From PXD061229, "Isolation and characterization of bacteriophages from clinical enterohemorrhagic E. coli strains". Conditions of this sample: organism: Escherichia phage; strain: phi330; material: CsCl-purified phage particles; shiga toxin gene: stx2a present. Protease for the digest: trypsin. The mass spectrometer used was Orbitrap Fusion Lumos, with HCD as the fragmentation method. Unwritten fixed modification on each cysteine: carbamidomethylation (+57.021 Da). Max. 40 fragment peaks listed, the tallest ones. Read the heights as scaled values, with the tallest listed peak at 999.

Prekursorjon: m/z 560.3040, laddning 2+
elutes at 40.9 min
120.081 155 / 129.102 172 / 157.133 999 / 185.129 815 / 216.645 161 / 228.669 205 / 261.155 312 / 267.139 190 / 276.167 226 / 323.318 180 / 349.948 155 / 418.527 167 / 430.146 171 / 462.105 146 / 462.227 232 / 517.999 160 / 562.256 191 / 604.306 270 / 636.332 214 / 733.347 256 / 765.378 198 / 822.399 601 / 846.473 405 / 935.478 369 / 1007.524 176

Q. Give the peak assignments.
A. 120.081 [Imm-F]; 129.102 [y1-H2O]; 157.133 [a2]; 185.129 [b2]; 261.155 [y2]; 636.332 [y5]; 765.378 [y6]; 822.399 [y7]; 935.478 [y8]

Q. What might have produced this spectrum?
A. IALGEEFVNK
Probability correct: 99%

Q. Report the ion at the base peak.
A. That peak, m/z 157.133, is a2: the first 2 residues (IA), charge 1+, minus CO.

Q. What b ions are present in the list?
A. b2.

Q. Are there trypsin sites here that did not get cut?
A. Zero missed sites.

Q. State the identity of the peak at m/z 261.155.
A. The annotation at m/z 261.155 is y2, which stands for the last 2 residues (NK), charge 1+.